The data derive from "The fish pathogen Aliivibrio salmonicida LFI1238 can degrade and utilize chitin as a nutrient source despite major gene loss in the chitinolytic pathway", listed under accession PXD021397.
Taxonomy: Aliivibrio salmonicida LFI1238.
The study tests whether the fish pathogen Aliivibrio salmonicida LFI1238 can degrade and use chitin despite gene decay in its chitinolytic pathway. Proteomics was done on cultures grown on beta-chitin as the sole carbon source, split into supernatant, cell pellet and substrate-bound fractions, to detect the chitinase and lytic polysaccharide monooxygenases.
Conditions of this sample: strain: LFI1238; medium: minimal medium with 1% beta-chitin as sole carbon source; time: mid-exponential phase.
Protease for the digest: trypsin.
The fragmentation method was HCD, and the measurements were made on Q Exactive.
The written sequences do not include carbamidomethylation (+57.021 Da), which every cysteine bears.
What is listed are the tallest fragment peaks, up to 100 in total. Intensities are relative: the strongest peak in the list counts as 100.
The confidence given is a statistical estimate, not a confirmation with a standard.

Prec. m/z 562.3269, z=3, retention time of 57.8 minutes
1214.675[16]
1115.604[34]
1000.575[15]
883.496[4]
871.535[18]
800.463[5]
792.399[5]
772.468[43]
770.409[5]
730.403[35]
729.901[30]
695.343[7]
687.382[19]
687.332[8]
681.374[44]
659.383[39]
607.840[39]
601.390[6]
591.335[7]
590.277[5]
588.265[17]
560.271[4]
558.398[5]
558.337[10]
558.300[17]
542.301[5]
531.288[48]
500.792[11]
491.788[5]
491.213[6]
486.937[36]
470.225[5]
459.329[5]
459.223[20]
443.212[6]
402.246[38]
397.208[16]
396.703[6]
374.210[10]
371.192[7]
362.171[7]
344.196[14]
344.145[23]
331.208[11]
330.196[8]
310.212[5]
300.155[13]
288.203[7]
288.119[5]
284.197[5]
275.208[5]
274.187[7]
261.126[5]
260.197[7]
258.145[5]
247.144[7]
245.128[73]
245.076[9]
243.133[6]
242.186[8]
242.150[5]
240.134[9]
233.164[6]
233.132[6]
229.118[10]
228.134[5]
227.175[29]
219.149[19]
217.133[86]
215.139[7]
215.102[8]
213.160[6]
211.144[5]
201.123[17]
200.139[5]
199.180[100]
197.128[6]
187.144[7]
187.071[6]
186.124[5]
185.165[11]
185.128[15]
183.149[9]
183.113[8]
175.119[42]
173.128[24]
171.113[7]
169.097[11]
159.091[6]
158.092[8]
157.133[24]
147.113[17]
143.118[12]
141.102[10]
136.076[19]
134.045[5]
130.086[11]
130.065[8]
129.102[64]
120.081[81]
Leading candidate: ILPFVDEVLKEAGVR
How sure: 99%
Lower-ranked matches: none in contention
Modifications: none; Chemical formula: C78H129N19O22; Monoisotopic mass: 1683.9560 Da; Explained intensity: 70%; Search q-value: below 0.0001; Protein: tRNA threonylcarbamoyladenosine biosynthesis protein TsaB (VSAL_I0910, B6EI13); Location: 40-54; Neutral mass: 1683.959 Da; Residues whose order the peaks leave open: none
What each peak is: 199.180 a2, 217.133 int PF-CO, 120.081 imm. F, 245.128 int PF, 531.288 y5, 681.374 y12²⁺, 772.468 y7, 175.119 y1, 659.383 y6, 607.840 y11²⁺, 402.246 y4, 486.937 y13³⁺, 730.403 y13²⁺ 13C, 1115.604 y10, 729.901 y13²⁺, 227.175 b2, 344.145 int VDE, 459.223 int PFVD, 219.149 int FV-CO, 871.535 y8, 588.265 int PFVDE, 201.123 int EV-CO, 558.300 y10²⁺, 1214.675 y11, 1000.575 y9, 344.196 int PFV, 500.792 y9²⁺, 331.208 y3, 185.165 int VL-CO, 229.118 int EV, 183.149 int LP-CO, 245.076 int DE, 240.134 int KE-H2O, 687.332 int PFVDEV, 158.092 y1-NH3, 242.186 int LK, 215.102 int VD, 330.196 y6²⁺, 362.171 int FVD, 274.187 y2, 247.144 int FV, 491.213 int FVDE, 443.212 int VDEV, 213.160 int VL, 258.145 int KE, 211.144 int LP, 491.788 y9-H2O²⁺, 228.134 int AGV